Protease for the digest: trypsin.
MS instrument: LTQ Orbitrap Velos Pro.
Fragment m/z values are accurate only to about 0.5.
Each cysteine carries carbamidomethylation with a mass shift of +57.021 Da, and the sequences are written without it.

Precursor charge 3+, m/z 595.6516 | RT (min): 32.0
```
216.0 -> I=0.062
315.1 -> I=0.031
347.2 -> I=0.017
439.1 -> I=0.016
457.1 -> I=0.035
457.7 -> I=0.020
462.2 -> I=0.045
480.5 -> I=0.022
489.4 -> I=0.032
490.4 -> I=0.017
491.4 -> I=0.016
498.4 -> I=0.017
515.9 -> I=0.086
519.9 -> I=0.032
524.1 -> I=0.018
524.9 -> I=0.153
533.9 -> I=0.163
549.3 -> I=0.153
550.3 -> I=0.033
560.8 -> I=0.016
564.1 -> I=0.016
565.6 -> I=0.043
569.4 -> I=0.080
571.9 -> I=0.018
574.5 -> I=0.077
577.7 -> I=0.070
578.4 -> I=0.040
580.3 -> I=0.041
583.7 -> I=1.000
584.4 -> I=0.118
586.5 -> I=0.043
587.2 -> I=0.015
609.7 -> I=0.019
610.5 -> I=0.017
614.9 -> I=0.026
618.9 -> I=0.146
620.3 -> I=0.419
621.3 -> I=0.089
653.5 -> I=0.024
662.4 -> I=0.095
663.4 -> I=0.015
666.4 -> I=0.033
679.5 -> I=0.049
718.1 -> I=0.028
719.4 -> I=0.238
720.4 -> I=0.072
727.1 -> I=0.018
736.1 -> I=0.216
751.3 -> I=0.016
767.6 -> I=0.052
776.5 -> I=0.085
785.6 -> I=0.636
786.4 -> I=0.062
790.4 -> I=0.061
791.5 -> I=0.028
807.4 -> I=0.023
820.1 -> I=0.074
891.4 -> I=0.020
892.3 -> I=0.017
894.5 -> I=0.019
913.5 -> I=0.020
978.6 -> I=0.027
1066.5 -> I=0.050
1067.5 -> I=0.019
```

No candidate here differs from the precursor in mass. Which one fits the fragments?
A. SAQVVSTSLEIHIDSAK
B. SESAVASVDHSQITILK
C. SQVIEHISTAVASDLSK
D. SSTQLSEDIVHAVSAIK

C: SQVIEHISTAVASDLSK. Ion types: b and y; matched: 3 for A, 4 for B, 25 for C and 1 for D.

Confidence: 0.99
Identified fragments:
y4 462.2
y5 549.3
y6 620.3
y7 719.4
y9 891.4
y10 978.6
y12++ 614.9
y13++ 679.5
y14++ 736.1
y15++ 785.6
b2 216.0
b3 315.1
b7 807.4
b8 894.5
b10 1066.5
b10++ 533.9
b11++ 583.7
b12++ 618.9
b13++ 662.4
b16++ 820.1
b10-H2O++ 524.9
a6 666.4
b15++ or y15-H2O++ 776.5
y5 isotope 550.3
y6 isotope 621.3
y7 isotope 720.4
b10 isotope 1067.5